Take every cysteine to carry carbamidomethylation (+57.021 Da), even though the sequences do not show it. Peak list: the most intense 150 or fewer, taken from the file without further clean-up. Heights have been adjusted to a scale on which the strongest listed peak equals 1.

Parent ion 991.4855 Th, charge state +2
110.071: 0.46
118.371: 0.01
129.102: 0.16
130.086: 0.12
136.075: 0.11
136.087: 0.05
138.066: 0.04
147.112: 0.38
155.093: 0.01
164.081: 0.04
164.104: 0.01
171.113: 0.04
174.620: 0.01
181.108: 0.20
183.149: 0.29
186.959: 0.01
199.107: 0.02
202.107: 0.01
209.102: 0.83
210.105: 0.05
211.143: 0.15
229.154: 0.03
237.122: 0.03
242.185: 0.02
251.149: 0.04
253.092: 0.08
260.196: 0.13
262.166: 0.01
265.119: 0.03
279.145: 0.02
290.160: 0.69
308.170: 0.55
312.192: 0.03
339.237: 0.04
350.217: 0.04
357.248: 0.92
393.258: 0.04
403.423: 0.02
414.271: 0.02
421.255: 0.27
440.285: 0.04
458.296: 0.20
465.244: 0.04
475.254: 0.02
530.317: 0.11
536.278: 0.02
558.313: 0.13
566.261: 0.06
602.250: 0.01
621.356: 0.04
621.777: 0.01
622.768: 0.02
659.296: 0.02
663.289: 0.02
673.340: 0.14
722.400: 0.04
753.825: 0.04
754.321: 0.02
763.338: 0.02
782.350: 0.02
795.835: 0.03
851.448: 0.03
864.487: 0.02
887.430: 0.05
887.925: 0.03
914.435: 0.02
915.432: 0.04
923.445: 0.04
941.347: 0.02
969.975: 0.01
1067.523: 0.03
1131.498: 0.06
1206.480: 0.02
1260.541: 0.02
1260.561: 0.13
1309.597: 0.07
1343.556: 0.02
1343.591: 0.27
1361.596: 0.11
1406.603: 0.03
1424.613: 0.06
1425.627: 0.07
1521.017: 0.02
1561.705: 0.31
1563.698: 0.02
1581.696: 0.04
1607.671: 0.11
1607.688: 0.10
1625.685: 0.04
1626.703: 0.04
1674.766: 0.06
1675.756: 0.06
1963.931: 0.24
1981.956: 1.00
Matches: none found
Neutral mass: 1980.956 Da

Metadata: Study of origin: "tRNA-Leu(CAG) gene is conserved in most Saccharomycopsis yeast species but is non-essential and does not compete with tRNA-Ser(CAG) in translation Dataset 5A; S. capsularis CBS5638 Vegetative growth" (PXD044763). Organism: Saccharomycopsis capsularis. enzyme=trypsin. Run on Q Exactive. Note that fragments of known charge are reported as if singly charged.